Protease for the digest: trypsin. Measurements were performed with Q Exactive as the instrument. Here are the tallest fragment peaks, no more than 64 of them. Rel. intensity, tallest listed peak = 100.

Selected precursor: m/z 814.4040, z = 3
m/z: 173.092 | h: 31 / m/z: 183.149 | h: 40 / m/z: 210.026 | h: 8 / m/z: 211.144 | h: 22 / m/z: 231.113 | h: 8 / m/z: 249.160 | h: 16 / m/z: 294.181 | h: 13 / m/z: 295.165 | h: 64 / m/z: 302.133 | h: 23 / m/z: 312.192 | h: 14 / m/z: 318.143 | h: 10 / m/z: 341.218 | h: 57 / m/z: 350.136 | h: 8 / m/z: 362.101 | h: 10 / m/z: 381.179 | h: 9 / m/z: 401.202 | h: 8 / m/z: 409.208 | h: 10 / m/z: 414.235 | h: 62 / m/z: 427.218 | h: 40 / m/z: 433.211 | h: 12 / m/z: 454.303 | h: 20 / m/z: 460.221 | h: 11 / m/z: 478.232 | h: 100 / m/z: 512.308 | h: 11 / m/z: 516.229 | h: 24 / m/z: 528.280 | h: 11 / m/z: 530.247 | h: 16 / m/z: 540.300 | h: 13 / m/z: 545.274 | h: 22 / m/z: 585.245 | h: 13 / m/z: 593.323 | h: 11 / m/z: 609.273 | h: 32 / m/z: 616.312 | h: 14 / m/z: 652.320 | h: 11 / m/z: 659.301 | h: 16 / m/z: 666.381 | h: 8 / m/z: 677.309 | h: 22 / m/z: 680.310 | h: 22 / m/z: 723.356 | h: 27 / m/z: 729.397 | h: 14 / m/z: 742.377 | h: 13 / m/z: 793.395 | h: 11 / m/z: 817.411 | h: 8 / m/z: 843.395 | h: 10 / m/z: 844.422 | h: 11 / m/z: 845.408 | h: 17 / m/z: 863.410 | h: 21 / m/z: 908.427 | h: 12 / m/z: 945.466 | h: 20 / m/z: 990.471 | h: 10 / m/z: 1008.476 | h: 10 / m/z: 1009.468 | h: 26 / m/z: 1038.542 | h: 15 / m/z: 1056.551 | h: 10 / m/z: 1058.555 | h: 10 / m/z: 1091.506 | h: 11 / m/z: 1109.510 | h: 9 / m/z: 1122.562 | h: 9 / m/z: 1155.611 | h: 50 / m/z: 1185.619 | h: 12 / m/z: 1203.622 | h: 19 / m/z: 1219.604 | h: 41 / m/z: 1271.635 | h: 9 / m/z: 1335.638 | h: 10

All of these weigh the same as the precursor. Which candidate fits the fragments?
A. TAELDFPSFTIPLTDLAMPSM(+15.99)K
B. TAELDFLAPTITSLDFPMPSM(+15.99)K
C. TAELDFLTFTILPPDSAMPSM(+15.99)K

A: TAELDFPSFTIPLTDLAMPSM(+15.99)K.

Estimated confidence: confident
What each peak is:
381.179	y3
478.232	y4
609.273	y5
680.310	y6
793.395	y7
908.427	y8
1009.468	y9
1122.562	y10
1219.604	y11
173.092	b2
302.133	b3
530.247	b5
677.309	b6
1008.476	b9
1109.510	b10
414.235	y4-CH4SO
460.221	y4-H2O
545.274	y5-CH4SO
616.312	y6-CH4SO
729.397	y7-CH4SO
844.422	y8-CH4SO
945.466	y9-CH4SO
1058.555	y10-CH4SO
1155.611	y11-CH4SO
659.301	b6-H2O
843.395	b8-H2O
1091.506	b10-H2O
294.181	TIP-H2O internal
312.192	TIP internal
401.202	TDLA internal
427.218	PLTD internal
540.300	PLTDL internal